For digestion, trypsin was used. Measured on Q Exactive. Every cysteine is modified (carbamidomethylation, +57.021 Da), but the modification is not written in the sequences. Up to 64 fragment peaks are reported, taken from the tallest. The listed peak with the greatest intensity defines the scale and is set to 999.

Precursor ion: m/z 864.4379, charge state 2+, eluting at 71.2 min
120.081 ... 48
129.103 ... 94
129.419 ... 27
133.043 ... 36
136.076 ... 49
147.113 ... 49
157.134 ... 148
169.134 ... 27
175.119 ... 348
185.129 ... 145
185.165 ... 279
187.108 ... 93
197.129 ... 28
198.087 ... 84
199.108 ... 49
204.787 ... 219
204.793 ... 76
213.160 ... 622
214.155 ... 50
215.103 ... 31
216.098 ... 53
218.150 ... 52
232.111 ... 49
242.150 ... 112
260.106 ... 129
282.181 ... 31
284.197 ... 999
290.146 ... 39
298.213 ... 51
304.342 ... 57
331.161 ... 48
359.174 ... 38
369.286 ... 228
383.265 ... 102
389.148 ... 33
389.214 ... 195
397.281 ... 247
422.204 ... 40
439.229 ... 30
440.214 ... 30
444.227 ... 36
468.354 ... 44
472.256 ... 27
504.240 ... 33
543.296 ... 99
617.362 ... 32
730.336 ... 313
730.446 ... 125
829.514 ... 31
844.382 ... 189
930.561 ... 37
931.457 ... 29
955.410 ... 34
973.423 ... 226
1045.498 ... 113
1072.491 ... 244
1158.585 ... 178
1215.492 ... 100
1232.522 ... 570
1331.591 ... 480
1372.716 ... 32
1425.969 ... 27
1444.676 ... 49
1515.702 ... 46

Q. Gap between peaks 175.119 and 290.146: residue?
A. The match is aspartate (D): gap 115.027, residue mass 115.027.

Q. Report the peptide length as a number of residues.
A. Its length is 15 residues.

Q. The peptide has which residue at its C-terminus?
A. R (arginine).

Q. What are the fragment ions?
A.
* 133.04 = C(cam) immonium
* 157.13 = internal LA-CO
* 175.12 = y1
* 185.13 = internal LA
* 185.17 = a2
* 187.11 = internal DV-CO
* 213.16 = b2
* 215.10 = internal DV
* 232.11 = internal VC-CO
* 260.11 = internal VC
* 284.20 = b3
* 290.15 = y2
* 298.21 = internal LAI
* 359.17 = internal VCV
* 369.29 = a4
* 389.15 = internal CVE
* 389.21 = y3
* 397.28 = b4
* 440.21 = internal VENP
* 444.23 = internal AIVC
* 472.26 = internal IVCV
* 504.24 = y4
* 730.34 = y6
* 844.38 = y7
* 955.41 = y8-H2O
* 973.42 = y8
* 1072.49 = y9
* 1215.49 = y10-NH3
* 1232.52 = y10
* 1331.59 = y11
* 1444.68 = y12
* 1515.70 = y13

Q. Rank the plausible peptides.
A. VLAIVCVENPEDVDR
Certainty: 0.99

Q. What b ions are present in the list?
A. b2, b3 and b4.